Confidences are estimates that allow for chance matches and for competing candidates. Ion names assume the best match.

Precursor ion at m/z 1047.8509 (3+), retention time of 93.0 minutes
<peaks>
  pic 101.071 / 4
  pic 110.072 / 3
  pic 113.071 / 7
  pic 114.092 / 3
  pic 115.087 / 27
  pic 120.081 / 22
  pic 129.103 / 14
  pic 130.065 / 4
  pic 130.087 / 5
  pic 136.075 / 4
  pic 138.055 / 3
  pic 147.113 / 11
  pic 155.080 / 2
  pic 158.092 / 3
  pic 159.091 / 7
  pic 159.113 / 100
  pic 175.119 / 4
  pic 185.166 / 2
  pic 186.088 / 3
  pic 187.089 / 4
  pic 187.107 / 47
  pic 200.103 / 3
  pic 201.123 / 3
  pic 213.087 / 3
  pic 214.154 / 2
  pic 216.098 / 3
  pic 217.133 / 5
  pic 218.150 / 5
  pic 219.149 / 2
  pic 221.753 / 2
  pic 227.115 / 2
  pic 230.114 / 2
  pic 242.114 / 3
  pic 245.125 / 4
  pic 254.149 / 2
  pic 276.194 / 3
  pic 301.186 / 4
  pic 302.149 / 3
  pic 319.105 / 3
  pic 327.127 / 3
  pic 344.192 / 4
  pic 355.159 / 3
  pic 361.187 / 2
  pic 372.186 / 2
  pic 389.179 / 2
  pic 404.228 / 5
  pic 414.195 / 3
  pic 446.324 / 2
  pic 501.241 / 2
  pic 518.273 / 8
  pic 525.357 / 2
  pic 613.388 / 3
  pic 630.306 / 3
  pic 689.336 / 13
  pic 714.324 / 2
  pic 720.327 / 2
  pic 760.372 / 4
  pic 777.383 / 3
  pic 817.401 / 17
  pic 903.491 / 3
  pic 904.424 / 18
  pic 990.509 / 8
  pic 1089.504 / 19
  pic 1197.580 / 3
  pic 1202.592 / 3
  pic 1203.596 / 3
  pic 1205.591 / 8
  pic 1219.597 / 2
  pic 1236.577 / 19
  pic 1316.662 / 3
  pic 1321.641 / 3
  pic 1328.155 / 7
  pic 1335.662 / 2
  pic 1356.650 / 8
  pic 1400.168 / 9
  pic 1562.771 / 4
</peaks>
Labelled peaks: y1 at 147.113; y2 at 218.150; y3 at 404.228; y4 at 518.273; y6 at 689.336; y7 at 760.372; y8 at 817.401; y9 at 904.424; y11 at 1089.504; y12 at 1236.577; y22++ at 1205.591; b2 at 187.107; b3 at 344.192; y1-H2O at 129.103; y1-NH3 at 130.087; y2-NH3 at 201.123; y4-NH3 at 501.241; b4-NH3 at 414.195; b12-NH3 at 1316.662; a2 at 159.113; int. GP at 155.080; int. GQ-CO at 158.092; int. GQ at 186.088; int. PD at 213.087; int. QS at 216.098; int. R(+0.98)S-H2O at 227.115; int. SGP at 242.114; int. R(+0.98)S at 245.125; int. GPF at 302.149; int. PDN at 327.127; int. NFV at 361.187; int. SGPF at 389.179; Q immonium at 101.071; F immonium at 120.081; W immonium at 159.091
Shortlist:
1. SVR(+0.98)SGPFGQIFRPDNFVFGQSGAGNNWAK (0.60)
2. SVRSGPFGQ(+0.98)IFRPDNFVFGQSGAGNNWAK (0.20)
3. SVRSGPFGQIFRPDN(+0.98)FVFGQSGAGNNWAK (0.10)
Neutral mass: 3140.531 Da

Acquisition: Species of origin: Homo sapiens. The sample: material: colon tissue; method: LC-MS/MS, Q Exactive HF. Fragmentation: HCD.